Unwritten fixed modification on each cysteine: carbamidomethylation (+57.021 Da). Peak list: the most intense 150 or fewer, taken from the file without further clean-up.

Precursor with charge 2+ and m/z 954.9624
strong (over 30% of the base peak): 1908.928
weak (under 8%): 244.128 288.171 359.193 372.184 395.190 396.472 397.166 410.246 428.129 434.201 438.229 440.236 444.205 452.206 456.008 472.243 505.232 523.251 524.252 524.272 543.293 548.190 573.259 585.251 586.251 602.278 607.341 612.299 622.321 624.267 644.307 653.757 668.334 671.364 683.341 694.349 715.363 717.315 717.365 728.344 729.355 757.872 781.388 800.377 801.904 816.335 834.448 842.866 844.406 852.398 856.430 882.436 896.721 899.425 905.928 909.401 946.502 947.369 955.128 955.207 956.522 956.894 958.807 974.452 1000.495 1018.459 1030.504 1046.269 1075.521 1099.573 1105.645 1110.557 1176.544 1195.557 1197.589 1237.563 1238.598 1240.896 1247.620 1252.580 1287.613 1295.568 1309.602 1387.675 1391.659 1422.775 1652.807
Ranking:
- (pyro)-QPVSGAVEGKEELPDENK | 90%
Modifications: cyclisation to pyroglutamate on the N-terminus
Elemental formula: C81H129N21O32
Calculated mass: 1907.9113 Da
Error: -0.5 ppm
Intensity explained: 66%
Protein match: Caveolae-associated protein 2 (CAVIN2, O95810)
Position in protein: 174-191
Organism: Homo sapiens
Observed mass: 1907.910 Da
Residues whose order the peaks leave open: Q1-S4, E8-E11, D15-K18
Ion assignments: [(1908.928, "precursor"), (602.278, "y5"), (434.201, "b5-H2O"), (729.355, "y13^2+"), (622.321, "b7"), (524.252, "b11-H2O^2+"), (715.363, "y6"), (1387.675, "b14-NH3"), (694.349, "b14-NH3^2+"), (1287.613, "y11"), (395.190, "b4"), (523.251, "b6"), (244.128, "y2-NH3"), (452.206, "b5"), (644.307, "y11^2+"), (757.872, "y14^2+"), (1176.544, "b12-H2O"), (585.251, "y5-NH3"), (372.184, "y3-H2O"), (505.232, "y4"), (844.406, "y7")]

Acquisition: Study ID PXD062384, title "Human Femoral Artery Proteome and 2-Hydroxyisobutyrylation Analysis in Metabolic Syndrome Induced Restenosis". Taxon: Homo sapiens. The study examines how metabolic syndrome relates to restenosis after stenting in peripheral arterial disease, profiling the proteome and lysine 2-hydroxyisobutyrylation (Khib) in human femoral artery tissue. Whole-proteome and Khib-modified peptide analyses were performed on restenotic vessels from patients with and without metabolic syndrome. Cleaved with trypsin. The measurements were made on timsTOF Pro. Charge deconvolution was applied to those fragments whose charge was readable.